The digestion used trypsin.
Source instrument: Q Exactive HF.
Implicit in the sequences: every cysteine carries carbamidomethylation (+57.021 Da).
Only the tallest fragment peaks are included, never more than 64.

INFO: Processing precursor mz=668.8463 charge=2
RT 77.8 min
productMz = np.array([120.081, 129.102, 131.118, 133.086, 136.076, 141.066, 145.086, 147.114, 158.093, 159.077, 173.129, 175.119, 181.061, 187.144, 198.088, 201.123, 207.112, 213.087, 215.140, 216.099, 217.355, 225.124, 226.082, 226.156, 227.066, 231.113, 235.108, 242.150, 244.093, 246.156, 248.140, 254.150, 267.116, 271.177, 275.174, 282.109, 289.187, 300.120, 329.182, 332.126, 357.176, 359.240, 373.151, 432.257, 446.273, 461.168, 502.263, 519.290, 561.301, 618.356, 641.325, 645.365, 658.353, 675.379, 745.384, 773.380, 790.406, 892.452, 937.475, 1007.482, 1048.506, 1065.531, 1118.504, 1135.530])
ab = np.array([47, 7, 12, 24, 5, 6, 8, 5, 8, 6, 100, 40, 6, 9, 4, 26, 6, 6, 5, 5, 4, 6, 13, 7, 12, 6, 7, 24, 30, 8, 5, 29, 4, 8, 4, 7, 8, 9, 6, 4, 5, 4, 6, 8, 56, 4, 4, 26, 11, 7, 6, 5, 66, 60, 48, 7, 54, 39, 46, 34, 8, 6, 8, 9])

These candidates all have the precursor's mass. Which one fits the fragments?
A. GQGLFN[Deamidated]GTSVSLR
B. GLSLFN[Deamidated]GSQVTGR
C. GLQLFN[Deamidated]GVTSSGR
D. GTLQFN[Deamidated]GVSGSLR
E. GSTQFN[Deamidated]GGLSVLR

Result: D, GTLQFN[Deamidated]GVSGSLR. Number of matched b and y ions: 1 for A, 2 for B, 1 for C, 9 for D and 1 for E.

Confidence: confident
Matched peaks: imm(F) 120.081; b2-H2O 141.066; y1-NH3 158.093; b2 159.077; SL-CO internal 173.129; y1 175.119; TL-CO internal 187.144; SL internal 201.123; TL internal 215.140; LQ internal 242.150; b3-H2O 254.150; y2-NH3 271.177; y4 432.257; y5-NH3 502.263; y5 519.290; y6 618.356; y7-NH3 658.353; y7 675.379; y8-NH3 773.380; y8 790.406; y9 937.475; y10-NH3 1048.506; y10 1065.531